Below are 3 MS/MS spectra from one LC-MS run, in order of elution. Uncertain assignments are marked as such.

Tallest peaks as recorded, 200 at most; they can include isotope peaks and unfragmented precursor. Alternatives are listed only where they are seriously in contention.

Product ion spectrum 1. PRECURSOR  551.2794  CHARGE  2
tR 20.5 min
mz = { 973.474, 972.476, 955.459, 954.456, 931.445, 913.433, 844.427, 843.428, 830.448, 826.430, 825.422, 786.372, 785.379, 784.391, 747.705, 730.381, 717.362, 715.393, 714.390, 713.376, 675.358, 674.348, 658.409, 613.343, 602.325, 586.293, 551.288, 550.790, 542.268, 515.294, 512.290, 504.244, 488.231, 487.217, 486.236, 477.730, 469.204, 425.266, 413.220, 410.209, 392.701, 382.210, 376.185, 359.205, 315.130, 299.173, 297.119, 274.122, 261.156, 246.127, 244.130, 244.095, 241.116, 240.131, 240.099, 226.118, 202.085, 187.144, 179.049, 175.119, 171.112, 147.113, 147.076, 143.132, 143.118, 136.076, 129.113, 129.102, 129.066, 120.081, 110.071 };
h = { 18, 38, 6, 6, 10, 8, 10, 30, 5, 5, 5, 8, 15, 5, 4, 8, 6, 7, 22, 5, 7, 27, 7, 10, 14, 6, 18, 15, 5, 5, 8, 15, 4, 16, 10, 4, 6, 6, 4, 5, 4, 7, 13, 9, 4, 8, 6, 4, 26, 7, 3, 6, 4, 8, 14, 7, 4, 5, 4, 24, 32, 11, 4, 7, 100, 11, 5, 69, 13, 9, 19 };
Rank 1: GLEQGIQDNK (fairly confident, 95%)
Bond coverage: 6 of 9
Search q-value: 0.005
Peak identities: y1 +K = 147.113; y2 +N = 261.156; y3 +D = 376.185; y4 +Q = 504.244; y6 +GI = 674.348; y8 +EQ = 931.445; b2 +GL = 171.112; y1-H2O = 129.102; y2-NH3 = 244.130; y4-H2O = 486.236; y4-NH3 = 487.217; y7-H2O = 784.391; y7-NH3 = 785.379; y7-H2O++ = 392.701; y8-H2O = 913.433; b4-H2O = 410.209; a2 = 143.118; prec-H2O++ = 542.268; int EQG-H2O = 297.119; int QGI = 299.173; int EQG = 315.130; y6 13C = 675.358

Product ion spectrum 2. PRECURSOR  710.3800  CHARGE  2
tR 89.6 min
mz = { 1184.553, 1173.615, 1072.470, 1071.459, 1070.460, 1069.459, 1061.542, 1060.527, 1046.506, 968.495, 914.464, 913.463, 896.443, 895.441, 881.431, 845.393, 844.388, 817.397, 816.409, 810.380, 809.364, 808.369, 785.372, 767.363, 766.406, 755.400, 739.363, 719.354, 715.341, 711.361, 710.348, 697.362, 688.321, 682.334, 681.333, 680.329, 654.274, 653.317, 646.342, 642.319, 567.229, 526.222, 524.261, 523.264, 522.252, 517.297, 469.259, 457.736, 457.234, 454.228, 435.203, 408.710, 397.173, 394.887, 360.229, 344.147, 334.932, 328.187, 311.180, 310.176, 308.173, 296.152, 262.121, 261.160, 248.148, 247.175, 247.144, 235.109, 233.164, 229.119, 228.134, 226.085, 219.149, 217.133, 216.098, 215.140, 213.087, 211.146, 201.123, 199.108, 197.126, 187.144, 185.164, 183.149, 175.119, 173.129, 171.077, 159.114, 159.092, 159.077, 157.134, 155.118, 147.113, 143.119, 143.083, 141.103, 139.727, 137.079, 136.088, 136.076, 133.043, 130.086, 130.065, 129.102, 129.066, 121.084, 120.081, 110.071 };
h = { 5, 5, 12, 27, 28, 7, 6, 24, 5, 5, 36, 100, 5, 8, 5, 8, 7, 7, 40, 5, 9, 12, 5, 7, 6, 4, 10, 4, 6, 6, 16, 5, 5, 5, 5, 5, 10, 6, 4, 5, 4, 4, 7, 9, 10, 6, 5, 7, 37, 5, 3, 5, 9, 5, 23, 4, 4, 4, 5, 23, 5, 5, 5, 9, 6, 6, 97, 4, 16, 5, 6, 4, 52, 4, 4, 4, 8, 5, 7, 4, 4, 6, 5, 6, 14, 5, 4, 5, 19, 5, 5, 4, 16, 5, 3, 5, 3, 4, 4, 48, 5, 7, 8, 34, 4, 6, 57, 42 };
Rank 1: no peptide assigned

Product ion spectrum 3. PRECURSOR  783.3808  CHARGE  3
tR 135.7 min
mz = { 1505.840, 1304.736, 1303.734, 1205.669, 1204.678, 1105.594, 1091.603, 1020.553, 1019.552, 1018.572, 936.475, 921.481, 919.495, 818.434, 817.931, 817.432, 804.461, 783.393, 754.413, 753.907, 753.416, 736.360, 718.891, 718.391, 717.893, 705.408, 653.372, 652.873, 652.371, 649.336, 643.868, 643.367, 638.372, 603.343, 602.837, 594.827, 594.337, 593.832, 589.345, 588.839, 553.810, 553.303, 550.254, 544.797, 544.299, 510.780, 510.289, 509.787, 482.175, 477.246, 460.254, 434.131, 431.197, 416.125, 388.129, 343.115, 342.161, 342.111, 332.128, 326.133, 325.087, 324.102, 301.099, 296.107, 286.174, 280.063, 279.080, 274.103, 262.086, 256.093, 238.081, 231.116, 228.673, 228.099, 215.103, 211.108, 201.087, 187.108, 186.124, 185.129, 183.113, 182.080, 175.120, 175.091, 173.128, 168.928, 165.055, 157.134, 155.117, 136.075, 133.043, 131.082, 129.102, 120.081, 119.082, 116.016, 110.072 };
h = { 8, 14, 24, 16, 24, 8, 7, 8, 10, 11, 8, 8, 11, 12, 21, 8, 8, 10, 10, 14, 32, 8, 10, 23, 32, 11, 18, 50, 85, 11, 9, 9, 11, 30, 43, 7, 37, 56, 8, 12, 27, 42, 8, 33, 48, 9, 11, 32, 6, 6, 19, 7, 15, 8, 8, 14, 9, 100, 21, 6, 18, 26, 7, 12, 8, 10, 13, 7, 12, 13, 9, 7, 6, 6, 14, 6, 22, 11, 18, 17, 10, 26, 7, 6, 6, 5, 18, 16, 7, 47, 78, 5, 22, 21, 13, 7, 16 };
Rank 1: unknown

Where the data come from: This one is from Homo sapiens. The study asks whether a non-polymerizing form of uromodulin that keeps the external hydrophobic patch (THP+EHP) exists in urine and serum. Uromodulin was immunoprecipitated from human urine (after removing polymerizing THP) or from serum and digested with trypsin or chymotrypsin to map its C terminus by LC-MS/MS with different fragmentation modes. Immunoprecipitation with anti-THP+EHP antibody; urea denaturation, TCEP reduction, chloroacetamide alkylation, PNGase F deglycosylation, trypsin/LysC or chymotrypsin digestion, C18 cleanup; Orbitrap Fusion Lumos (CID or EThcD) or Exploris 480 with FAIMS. Protein digestion was performed with trypsin. Ions fragmented via HCD.